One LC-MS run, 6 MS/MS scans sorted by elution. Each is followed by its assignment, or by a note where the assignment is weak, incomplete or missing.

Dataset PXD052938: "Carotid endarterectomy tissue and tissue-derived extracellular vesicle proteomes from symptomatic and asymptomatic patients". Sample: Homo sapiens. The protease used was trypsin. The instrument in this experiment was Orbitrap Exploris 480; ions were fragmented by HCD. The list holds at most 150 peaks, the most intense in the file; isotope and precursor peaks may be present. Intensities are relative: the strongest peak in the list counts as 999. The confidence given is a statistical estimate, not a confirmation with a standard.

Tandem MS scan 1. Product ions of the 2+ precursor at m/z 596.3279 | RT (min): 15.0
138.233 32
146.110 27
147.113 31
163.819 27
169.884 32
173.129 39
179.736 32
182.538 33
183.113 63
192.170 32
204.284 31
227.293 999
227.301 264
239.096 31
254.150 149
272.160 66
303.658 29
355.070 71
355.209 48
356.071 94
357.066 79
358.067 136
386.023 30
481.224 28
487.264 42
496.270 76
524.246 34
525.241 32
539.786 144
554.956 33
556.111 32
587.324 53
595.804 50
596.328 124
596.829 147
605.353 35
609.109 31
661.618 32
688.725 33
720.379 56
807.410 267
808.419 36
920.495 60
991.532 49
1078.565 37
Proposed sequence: LSALSDLHAHK
Confidence: 99%
Also possible: nothing close
Ions assigned: y7 807.410 | b3-H2O 254.150 | p++ M+1 596.829 | y10++ 539.786 | p++ 596.328 | y9++ 496.270 | b3 272.160 | b2-H2O 183.113 | y8 920.495 | y6 720.379 | p-H2O++ 587.324 | y9 991.532 | y3 355.209 | y9-H2O++ 487.264 | a2 173.129 | y10 1078.565 | y7 M+1 808.419 | y5 605.353 | y1 147.113

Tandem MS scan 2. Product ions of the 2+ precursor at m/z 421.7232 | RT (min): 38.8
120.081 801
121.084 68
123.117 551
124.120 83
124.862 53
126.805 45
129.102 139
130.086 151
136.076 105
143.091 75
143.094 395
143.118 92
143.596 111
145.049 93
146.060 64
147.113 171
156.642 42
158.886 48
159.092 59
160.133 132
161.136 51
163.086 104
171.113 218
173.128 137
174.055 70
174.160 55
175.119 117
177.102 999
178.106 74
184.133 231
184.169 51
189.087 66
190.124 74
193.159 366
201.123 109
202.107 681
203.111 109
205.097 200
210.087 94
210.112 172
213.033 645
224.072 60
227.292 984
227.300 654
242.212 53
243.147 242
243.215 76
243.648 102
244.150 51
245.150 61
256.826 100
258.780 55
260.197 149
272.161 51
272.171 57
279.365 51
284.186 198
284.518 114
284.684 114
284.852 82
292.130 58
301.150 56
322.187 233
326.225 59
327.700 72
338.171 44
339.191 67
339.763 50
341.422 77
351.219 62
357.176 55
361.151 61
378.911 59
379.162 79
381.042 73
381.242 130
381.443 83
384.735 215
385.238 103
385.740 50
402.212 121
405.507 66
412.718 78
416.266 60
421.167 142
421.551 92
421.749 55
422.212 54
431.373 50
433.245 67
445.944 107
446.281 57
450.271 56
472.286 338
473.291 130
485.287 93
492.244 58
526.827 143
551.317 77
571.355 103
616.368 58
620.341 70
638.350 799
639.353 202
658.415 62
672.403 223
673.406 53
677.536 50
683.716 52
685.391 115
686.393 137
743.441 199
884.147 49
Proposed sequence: GFSTW(+3.99)LK
Confidence: 75%
Also possible: nothing close
Ions assigned: a2 177.102 | imm. F 120.081 | y5 638.350 | y5 M+1 639.353 | b2 205.097 | y1 147.113 | y1-NH3 130.086 | y2 260.197 | y1-H2O 129.102 | int(STW(+3.99)) 379.162 | p-H2O++ 412.718 | y4 551.317 | a2 M+1 178.106 | y5-H2O 620.341 | imm. F M+1 121.084 | y3-NH3 433.245 | int(STW(+3.99)-H2O) 361.151 | imm. W 159.092 | b3 292.130 | int(STW(+3.99)L) 492.244 | y3 450.271

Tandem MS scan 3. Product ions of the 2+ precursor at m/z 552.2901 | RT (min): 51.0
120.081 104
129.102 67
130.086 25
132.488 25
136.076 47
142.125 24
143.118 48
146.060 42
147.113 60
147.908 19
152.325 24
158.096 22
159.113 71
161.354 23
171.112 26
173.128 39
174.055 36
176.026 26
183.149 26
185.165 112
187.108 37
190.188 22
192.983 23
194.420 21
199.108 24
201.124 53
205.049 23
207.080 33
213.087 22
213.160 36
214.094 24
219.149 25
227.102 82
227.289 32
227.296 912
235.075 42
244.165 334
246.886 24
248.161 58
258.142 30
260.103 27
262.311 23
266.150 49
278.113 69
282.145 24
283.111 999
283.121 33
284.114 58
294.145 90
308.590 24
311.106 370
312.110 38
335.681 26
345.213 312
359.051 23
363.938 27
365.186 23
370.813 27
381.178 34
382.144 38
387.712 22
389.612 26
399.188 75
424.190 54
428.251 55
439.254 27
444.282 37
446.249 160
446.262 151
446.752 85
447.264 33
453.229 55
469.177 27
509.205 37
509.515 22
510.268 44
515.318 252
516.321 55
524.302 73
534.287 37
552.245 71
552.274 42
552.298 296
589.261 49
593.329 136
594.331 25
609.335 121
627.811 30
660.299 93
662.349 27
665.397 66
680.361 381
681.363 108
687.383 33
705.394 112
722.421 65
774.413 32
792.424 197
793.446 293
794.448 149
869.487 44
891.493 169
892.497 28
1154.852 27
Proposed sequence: DPYGGVAP(+15.99)ALK
Confidence: 25%
Also possible: nothing close
Ions assigned: y5 515.318 | y9 891.493 | y9++ 446.249 | b7 660.299 | y9++ M+1 446.752 | y1-H2O 129.102 | y1 147.113 | y5 M+1 516.321 | b6 589.261 | imm. Y 136.076 | y4 444.282 | y9 M+1 892.497 | y1-NH3 130.086 | b2 213.087

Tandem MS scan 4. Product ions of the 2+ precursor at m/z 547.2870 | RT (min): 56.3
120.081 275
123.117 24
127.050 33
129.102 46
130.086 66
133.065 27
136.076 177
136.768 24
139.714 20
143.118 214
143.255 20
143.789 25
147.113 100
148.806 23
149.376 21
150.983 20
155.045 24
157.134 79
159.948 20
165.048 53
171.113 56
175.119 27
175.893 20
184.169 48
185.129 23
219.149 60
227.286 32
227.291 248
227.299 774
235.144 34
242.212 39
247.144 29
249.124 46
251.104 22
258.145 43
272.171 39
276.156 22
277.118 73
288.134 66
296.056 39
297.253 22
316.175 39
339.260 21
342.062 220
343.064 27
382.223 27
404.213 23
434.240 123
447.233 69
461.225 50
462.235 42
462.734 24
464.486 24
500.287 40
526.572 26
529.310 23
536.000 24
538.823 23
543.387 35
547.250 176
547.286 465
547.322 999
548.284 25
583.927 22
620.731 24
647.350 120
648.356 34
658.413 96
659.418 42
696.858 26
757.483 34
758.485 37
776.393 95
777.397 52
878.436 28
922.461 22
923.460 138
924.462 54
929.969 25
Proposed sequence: GLFEVNPW(+3.99)K
Confidence: 90%
Also possible: nothing close
Ions assigned: p++ 547.286 | imm. F 120.081 | a2 143.118 | y7 923.460 | y3 434.240 | y5 647.350 | y1 147.113 | y6 776.393 | y1-NH3 130.086 | b2 171.113 | y7 M+1 924.462 | y6 M+1 777.397 | y1-H2O 129.102 | y7++ 462.235 | y5 M+1 648.356 | y7++ M+1 462.734

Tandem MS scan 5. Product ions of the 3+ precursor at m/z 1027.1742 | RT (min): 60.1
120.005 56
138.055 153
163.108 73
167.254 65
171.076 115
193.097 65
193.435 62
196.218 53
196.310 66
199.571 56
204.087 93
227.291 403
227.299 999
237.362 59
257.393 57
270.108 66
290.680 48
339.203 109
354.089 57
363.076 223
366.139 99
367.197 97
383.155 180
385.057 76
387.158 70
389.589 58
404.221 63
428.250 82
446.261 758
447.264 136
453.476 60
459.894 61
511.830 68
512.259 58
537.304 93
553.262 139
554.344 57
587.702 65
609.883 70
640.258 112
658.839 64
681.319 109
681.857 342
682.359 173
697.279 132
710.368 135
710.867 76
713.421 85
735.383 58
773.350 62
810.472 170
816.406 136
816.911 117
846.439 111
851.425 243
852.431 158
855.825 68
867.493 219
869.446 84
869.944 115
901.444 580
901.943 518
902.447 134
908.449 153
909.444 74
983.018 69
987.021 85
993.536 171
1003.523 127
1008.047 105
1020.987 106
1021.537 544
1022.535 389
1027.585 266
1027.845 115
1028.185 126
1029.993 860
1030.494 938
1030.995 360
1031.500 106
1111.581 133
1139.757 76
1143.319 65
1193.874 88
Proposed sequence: GIP(+15.99)GPVGEQGLP(+15.99)GSP(+15.99)GPDGPPGPM(+15.99)GPP(+15.99)GLP(+15.99)GLK
Confidence: 25%
Also possible: GIP(+15.99)GPVGEQGLP(+15.99)GSP(+15.99)GPDGPPGP(+15.99)MGPP(+15.99)GLP(+15.99)GLK - 5%
Ions assigned for the first candidate: y22++ M+1 1030.494 | y22++ 1029.993 | y19++ 901.444 | b11 1021.537 | y19++ M+1 901.943 | b11 M+1 1022.535 | y22++ M+2 1030.995 | y14++ 681.857 | b9 851.425 | y9 867.493 | int(P(+15.99)GPD) 383.155 | y14++ M+1 682.359 | a11 993.536 | y8 810.472 | b9 M+1 852.431 | b10 908.449 | int(P(+15.99)GPVGE) 553.262 | y17++ 816.406 | y15++ 710.368 | y19++ M+2 902.447 | y11 1111.581 | b11-H2O 1003.523 | y17++ M+1 816.911 | y19-CH4SO++ M+1 869.944 | y22-H2O++ 1020.987 | y22++ M+3 1031.500 | int(P(+15.99)GPV) 367.197 | b6 537.304 | y7 713.421 | y19-CH4SO++ 869.446 | y15++ M+1 710.867 | int(GPD) 270.108

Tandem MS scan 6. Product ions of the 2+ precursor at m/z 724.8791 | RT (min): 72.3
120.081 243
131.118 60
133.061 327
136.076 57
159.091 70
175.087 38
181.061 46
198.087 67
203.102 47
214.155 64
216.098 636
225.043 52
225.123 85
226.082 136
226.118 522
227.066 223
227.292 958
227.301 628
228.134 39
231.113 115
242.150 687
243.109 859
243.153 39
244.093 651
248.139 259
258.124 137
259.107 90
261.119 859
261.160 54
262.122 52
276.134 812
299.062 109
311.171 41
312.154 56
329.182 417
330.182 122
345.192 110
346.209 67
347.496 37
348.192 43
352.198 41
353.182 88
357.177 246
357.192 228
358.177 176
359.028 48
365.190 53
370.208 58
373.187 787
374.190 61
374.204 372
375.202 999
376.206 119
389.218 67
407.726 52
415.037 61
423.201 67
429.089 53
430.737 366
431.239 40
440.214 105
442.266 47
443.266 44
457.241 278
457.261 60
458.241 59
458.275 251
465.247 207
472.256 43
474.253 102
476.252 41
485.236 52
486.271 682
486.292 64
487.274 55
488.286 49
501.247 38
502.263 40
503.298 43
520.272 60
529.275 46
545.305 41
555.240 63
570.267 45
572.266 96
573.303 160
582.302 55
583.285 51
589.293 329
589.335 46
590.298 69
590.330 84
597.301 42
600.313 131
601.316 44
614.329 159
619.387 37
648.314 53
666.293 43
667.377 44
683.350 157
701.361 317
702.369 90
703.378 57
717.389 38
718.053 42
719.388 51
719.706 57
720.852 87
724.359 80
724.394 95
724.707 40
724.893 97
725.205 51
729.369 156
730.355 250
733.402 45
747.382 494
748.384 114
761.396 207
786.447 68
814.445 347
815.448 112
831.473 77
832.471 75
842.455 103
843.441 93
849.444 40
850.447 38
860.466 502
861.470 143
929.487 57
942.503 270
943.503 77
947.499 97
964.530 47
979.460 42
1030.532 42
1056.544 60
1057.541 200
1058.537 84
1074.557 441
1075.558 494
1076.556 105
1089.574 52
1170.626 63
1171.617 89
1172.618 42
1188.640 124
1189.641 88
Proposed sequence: QFVPQFISQLQN
Confidence: 99%
Also possible: nothing close
Ions assigned: b3 375.202 | y2-H2O 243.109 | y2 261.119 | b2 276.134 | int(PQF) 373.187 | int(QL) 242.150 | int(PQFI) 486.271 | y2-NH3 244.093 | int(SQ) 216.098 | int(PQ) 226.118 | b7 860.466 | b6 747.382 | b9 1075.558 | y9 1074.557 | int(ISQ) 329.182 | y3 374.204 | y5 589.293 | y1 133.061 | int(PQFISQ) 701.361 | int(SQLQ) 457.241 | a2 248.139 | b6-NH3 730.355 | y3-NH3 357.177 | imm. F 120.081 | b3-H2O 357.192 | b9-H2O 1057.541 | int(PQFIS) 573.303 | b6-H2O 729.369 | b7 M+1 861.470 | b2-H2O 258.124 | b5 600.313 | b10 1188.640 | int(FIS-H2O) 330.182 | b3 M+1 376.206 | b6 M+1 748.384 | b9 M+1 1076.556 | b7-H2O 842.455 | b8 947.499 | y5-NH3 572.266 | b7-NH3 843.441 | int(PQFISQ) M+1 702.369 | b2-NH3 259.107 | b10-NH3 1171.617 | b10 M+1 1189.641 | b9-H2O M+1 1058.537 | a7 832.471 | y5 M+1 590.298 | int(QFI) 389.218 | int(SQ-H2O) 198.087 | int(QL-CO) 214.155 | b10-H2O 1170.626 | int(PQF) M+1 374.190 | y9-H2O 1056.544 | int(SQLQ) M+1 458.241 | int(QLQ) 370.208 | int(PQFISQ) M+2 703.378 | b8-H2O 929.487 | int(PQFI) M+1 487.274 | b5-H2O 582.302 | int(FI) 261.160 | y4-NH3 485.236 | y2 M+1 262.122 | a6 719.388 | b5-NH3 583.285 | int(ISQL) 442.266 | b5 M+1 601.316 | b4 472.256 | int(FIS) 348.192 | b10-NH3 M+1 1172.618 | int(ISQ-H2O) 311.171 | int(QFIS) 476.252 | y4 502.263 | y7 849.444 | int(QL) M+1 243.153 | y7 M+1 850.447